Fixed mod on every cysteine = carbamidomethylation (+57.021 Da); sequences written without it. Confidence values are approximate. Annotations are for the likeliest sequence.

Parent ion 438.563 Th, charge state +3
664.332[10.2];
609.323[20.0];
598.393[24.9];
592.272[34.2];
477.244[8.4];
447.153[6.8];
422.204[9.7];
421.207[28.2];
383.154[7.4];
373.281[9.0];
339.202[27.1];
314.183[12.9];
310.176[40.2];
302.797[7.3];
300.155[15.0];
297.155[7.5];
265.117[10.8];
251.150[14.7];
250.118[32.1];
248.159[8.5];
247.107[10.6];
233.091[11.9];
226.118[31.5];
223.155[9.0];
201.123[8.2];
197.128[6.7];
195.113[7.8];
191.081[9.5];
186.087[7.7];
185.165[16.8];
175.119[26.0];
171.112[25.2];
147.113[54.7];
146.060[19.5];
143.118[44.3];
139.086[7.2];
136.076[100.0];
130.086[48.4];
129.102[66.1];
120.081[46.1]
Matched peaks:
- 147.113: y1 +K
- 310.176: y2 +Y
- 609.323: y5 +GIE
- 314.183: b3 +KGQ
- 477.244: b4 +Y
- 592.272: b5 +D
- 129.102: y1-H2O
- 130.086: y1-NH3
- 421.207: y3-H2O
- 297.155: b3-NH3
- 300.155: GIE internal
- 136.076: imm(Y)
Best hit: KGQYDIGIEYK
P(correct): 0.99
Alternative assignments: none found
Mods: none | Formula: C60H92N14O19 | Intensity explained: 49% | Cleavages seen: 6 of 10 | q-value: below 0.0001 | Precursor neutral mass: 1312.667 Da | Residues the ladder does not order: K1-Q3, G7-E9

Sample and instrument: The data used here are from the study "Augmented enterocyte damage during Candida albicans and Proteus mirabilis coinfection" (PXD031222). The study's record names Candida albicans and Proteus mirabilis HI4320. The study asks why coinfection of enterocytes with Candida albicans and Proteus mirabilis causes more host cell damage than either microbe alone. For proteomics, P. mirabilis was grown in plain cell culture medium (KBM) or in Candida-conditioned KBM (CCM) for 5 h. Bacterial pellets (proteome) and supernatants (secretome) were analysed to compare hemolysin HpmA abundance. For digestion, trypsin was used. Instrument: Q Exactive HF.